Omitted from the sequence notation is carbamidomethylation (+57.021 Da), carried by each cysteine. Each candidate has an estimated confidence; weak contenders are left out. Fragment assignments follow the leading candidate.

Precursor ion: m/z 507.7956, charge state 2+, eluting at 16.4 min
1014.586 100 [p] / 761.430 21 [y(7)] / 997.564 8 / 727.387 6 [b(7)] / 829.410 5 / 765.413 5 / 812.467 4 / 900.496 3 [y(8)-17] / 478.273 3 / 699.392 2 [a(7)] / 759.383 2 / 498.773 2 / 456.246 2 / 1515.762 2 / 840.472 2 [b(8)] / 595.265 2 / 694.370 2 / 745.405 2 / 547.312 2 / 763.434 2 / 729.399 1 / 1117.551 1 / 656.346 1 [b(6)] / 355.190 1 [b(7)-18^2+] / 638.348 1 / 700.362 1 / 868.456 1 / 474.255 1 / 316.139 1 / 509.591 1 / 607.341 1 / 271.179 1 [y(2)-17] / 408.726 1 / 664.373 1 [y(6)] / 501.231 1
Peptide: PRPAFSAIR (confidence 0.99)
PTMs: none; Theoretical neutral mass: 1013.5770 Da; Precursor mass error: -0.4 ppm; Explained intensity: 72%; Organism: Homo sapiens; Cleavage: one end was not made by the enzyme; Order taken from the database: P1-R2, A4-S6

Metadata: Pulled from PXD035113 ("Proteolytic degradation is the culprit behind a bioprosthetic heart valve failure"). Source species: Homo sapiens. The study asks which factors drive structural valve deterioration of bioprosthetic heart valves fixed with ethylene glycol diglycidyl ether (EGDE) instead of glutaraldehyde. Proteomes of EGDE-treated bioprosthetic valves explanted because of structural valve deterioration were compared with native aortic valves excised for calcific aortic valve disease. enzyme=trypsin. Mass spectrometer used: maXis.